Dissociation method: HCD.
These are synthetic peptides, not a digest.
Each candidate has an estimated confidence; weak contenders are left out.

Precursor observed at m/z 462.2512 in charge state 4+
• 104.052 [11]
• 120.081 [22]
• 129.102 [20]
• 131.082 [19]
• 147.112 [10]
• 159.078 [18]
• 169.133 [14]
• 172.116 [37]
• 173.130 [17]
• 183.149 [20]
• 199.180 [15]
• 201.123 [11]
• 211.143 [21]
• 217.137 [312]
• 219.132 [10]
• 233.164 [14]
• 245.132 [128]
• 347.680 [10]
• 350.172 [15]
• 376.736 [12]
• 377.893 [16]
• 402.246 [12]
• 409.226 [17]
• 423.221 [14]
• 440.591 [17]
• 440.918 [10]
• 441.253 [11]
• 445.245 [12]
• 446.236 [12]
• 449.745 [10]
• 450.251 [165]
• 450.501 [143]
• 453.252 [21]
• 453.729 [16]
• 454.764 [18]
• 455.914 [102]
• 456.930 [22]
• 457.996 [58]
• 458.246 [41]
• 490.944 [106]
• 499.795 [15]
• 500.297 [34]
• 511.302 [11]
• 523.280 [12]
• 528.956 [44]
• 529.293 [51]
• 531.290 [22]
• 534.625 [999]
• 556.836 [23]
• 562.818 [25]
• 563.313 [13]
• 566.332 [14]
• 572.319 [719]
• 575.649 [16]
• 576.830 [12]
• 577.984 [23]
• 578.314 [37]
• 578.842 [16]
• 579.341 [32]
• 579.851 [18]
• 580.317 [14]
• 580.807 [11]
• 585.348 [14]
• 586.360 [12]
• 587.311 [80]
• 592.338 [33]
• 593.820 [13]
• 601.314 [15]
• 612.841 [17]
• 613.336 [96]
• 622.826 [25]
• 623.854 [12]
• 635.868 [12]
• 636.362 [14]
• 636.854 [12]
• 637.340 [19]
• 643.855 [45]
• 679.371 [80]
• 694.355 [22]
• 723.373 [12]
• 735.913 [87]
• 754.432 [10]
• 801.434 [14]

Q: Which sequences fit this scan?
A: MLMLLVRGTHYENLR
Posterior probability: 99%

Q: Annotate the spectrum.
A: 104.05 (Imm-M), 131.08 (internal GT-CO), 159.08 (internal GT), 217.14 (a2), 245.13 (b2), 347.68 (y5^2), 402.25 (y3), 453.25 (y11^3), 458.00 (p-NH3^4), 458.25 (p-NH3^4 M+1), 490.94 (y12^3), 531.29 (y4), 534.63 (y13^3), 572.32 (y14^3), 622.83 (y10^2), 679.37 (y11^2), 694.36 (y5), 735.91 (y12^2), 801.43 (y13^2)

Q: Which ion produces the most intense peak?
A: The peak at m/z 534.625 is y13^3: the last 13 residues (MLLVRGTHYENLR), charge 3+.

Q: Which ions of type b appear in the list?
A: b2.